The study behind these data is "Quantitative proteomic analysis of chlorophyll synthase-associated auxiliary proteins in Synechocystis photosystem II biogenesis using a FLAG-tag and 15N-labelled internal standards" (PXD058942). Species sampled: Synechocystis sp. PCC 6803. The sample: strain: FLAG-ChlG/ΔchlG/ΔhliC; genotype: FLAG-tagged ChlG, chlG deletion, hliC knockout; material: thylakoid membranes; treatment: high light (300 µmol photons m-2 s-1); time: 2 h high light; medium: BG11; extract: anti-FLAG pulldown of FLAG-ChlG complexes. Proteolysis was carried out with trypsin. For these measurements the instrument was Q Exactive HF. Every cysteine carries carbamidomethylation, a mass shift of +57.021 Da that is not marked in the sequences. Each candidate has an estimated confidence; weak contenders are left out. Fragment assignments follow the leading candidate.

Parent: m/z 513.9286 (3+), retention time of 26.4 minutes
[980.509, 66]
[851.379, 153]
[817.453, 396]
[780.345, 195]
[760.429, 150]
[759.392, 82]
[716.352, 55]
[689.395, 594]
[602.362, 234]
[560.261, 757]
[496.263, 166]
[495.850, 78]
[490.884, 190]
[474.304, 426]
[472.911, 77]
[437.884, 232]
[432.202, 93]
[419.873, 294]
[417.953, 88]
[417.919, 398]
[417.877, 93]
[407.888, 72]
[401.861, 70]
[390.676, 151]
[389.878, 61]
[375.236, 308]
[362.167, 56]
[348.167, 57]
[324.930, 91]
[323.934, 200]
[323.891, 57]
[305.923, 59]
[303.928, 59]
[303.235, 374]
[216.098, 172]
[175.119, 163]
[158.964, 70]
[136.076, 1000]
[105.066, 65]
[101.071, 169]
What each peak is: y1 +R = 175.119; y3 +TV = 375.236; y4 +V = 474.304; y5 +Q = 602.362; y6 +S = 689.395; y7 +A = 760.429; y8 +G = 817.453; y9 +Y = 980.509; b4 = 432.202; b5 +Q = 560.261; b6++ +Y = 362.167; b7 +G = 780.345; b7++ = 390.676; b8 +A = 851.379; b5-CH4SO = 496.263; b7-CH4SO = 716.352; int SQ = 216.098; Q immonium = 101.071; Y immonium = 136.076
ID: RM(+15.99)AGQYGASQVTVR [99%]
Mods: oxidation on M2
Chemical formula: C63H106N22O21S
Share of listed intensity explained: 66%
Bonds covered: 9 of 13
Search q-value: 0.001
From protein: Large ribosomal subunit protein uL3 (rplC, P73320)